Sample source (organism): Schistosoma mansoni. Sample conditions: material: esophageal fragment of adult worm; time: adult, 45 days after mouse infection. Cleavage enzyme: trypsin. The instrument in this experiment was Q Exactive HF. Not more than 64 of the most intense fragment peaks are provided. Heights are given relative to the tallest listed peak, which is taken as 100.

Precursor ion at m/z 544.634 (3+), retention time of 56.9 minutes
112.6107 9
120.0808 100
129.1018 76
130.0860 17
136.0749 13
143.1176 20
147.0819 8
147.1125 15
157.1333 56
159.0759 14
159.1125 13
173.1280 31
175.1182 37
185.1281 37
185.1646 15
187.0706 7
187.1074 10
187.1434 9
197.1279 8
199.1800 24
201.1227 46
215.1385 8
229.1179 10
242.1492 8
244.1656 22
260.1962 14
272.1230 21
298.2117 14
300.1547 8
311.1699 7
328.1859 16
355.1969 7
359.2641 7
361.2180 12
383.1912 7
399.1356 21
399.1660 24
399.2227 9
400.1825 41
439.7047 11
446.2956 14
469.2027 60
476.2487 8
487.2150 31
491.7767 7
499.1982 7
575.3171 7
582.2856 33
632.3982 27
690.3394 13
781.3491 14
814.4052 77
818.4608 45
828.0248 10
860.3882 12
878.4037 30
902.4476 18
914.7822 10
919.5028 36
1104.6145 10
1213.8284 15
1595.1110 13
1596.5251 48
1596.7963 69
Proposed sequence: [Carbamidomethyl]-VDQSILTGESVSVIK, probability 75%
Measured neutral mass: 1630.880 Da
Assigned peaks:
147.1125	y1
260.1962	y2
359.2641	y3
446.2956	y4
632.3982	y6
818.4608	y8
919.5028	y9
272.1230	b2
400.1825	b3
487.2150	b4
130.0860	y1-NH3
215.1385	y4-NH3^2
469.2027	b4-H2O
582.2856	b5-H2O
129.1018	a1